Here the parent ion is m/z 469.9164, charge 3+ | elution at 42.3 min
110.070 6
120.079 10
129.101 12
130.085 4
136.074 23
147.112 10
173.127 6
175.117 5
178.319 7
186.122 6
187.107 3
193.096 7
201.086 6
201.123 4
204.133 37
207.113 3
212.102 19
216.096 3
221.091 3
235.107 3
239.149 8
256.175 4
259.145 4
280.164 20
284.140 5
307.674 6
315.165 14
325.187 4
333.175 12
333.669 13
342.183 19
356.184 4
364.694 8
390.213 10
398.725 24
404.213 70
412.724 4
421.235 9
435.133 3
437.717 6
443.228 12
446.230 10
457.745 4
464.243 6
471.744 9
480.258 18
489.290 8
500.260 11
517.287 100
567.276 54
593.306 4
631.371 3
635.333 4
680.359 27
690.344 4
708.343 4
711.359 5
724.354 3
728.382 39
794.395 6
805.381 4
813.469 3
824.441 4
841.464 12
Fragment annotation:
y1 +K	147.112
y2 +G	204.133
y3 +E	333.175
y4 +A	404.213
y5 +Y	567.276
y5++	284.140
y6 +L	680.359
y7 +N	794.395
y8++ +P	446.230
b2 +VR	256.175
b4 +FN	517.287
b4++	259.145
b5++ +P	307.674
b6 +N	728.382
b6++	364.694
b7 +L	841.464
b7++	421.235
y1-H2O	129.101
y1-NH3	130.085
y2-H2O	186.122
y2-NH3	187.107
y3-H2O	315.165
y8-NH3++	437.717
b2-NH3	239.149
b2-NH3++	120.079
b4-NH3	500.260
b6-NH3	711.359
b6-NH3++	356.184
b7-NH3	824.441
b7-NH3++	412.724
a4	489.290
a7	813.469
prec-NH3+++	464.243
int(AE)	201.086
int(YA-CO)	207.113
int(NP)	212.102
int(YA)	235.107
int(PNL)	325.187
imm(Y)	136.074
Proposed peptides:
- VRFNPNLYAEGK, probability 0.99
PTMs: none; Precursor error: -2.3 ppm; Explained intensity: 74%; Backbone bonds with an ion: 9 of 11; Order not fixed by the main ion series: V1-R2, F3-N4

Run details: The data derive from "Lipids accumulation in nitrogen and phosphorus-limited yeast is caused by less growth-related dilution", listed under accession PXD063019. Species in the dataset: Yarrowia lipolytica and Rhodotorula toruloides. Conditions of this sample: strain: IFO0880; material: cells; method: label-free data-dependent acquisition, Orbitrap Fusion Lumos. Protease for the digest: trypsin. Fragmented using HCD.